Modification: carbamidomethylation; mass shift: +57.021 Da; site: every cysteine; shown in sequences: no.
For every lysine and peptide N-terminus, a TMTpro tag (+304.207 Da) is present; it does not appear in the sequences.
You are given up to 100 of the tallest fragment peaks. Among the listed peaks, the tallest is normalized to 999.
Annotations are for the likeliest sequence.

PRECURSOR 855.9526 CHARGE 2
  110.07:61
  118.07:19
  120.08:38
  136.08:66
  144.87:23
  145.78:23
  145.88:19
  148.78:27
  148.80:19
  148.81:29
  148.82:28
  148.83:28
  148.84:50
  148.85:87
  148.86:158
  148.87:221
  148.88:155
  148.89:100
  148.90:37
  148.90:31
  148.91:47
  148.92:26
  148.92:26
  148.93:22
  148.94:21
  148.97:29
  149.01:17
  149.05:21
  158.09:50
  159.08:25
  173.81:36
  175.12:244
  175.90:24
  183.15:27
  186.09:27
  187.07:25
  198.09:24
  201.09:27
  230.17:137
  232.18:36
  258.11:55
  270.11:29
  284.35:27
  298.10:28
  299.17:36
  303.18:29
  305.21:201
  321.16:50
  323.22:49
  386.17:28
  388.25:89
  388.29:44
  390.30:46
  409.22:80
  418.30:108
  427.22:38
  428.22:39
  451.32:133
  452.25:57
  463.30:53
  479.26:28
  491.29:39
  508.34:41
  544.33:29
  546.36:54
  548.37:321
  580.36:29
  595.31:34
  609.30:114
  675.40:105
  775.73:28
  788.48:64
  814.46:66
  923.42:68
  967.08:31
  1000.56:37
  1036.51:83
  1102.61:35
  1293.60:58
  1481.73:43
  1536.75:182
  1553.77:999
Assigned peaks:
175.12	y1
409.22	y3
609.30	y5
923.42	y8
1036.51	y9
1293.60	y11
418.30	b1
546.36	b2
675.40	b3
788.48	b4
1102.61	b7
158.09	y1-17
321.16	y2-17
390.30	a1
299.17	int. LGQ
386.17	int. GQEA
428.22	int. QELG
136.08	Y immonium
305.21	cleaved tag
Best match: LQELGQEAEAYR 99%
Molecular formula: C68[13C]7H120N18[15N]2O25
Precursor mass error: -0.1 ppm
Intensity explained: 26%
Bonds covered: 7 of 11
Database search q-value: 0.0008
Protein match: Golgin subfamily A member 4 (Golga4, Q91VW5)
Observed mass: 1709.891 Da

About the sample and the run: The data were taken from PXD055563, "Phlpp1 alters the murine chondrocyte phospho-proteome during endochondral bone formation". Sampled organism(s): Mus musculus. Sample conditions: material: chondrocytes; extract: total protein (unenriched); fraction: 07. The peptides come from proteins digested with trypsin. Note that the instrument was Orbitrap Fusion Lumos.